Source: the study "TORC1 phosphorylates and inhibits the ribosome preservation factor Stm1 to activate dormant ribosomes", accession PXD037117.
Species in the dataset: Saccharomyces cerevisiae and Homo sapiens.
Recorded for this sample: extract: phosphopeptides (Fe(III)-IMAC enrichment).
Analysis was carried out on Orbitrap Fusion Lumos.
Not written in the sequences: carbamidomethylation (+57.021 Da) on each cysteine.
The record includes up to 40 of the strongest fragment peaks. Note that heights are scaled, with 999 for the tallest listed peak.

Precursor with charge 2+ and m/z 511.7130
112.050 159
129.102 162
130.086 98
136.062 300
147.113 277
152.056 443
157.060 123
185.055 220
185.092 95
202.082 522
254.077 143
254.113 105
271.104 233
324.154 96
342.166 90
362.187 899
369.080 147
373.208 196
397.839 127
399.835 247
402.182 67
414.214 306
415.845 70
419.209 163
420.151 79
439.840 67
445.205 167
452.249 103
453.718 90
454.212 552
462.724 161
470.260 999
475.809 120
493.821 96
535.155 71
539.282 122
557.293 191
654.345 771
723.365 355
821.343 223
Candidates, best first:
1. SNS[+79.9663]PSPPEK, probability 99%
PTMs: phosphorylation on S3 | Share of listed intensity explained: 65% | Residues the ladder does not order: S1-N2, P7-E8
Interpreted peaks:
mz,ion
470.260,y4
362.187,y7-H3PO4++
654.345,y6
202.082,b2
723.365,y7-H3PO4
147.113,y1
271.104,b3-H3PO4
821.343,y7
185.055,b2-NH3
373.208,y3
557.293,y5
419.209,y8-H3PO4++
129.102,y1-H2O
462.724,precursor-H3PO4++
369.080,b3
539.282,y5-H2O
452.249,y4-H2O
130.086,y1-NH3
324.154,int PPE
185.092,int PS
535.155,b5-H2O